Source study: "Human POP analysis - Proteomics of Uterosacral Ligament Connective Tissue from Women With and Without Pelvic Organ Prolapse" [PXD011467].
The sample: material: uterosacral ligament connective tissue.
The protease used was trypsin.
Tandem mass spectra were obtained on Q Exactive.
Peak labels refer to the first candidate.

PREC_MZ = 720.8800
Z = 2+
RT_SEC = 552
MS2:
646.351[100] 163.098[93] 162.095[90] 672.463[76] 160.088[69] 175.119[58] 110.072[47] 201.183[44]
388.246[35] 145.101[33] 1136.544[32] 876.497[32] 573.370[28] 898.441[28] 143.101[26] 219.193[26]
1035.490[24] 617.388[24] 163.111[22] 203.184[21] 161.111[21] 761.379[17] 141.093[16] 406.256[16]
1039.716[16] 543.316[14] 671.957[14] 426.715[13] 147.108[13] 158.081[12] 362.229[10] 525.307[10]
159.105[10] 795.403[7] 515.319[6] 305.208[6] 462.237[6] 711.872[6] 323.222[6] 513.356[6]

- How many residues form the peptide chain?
  Peptide length = 10 residues.

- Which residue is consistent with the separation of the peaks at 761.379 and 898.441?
  The step is 137.062; histidine (H) has residue mass 137.059 and matches it.

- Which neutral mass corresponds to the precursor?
  It comes to 1439.745 Da, via (m/z − 1.00728) × 2.

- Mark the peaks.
  110.072: imm H
175.119: y1
406.256: b1
426.715: b5^2
462.237: b6^2
515.319: a2
525.307: b2-18
543.316: b2
646.351: y6
711.872: precursor-18^2
761.379: y7
795.403: b4
898.441: y8
1035.490: y9

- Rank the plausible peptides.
  (+304.21)-THHDGAITER
Certainty: very strong

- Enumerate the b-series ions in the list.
  b1, b2, b4, b5 and b6.

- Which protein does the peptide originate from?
  Complement factor D (CFD, P00746), residues 183 to 192.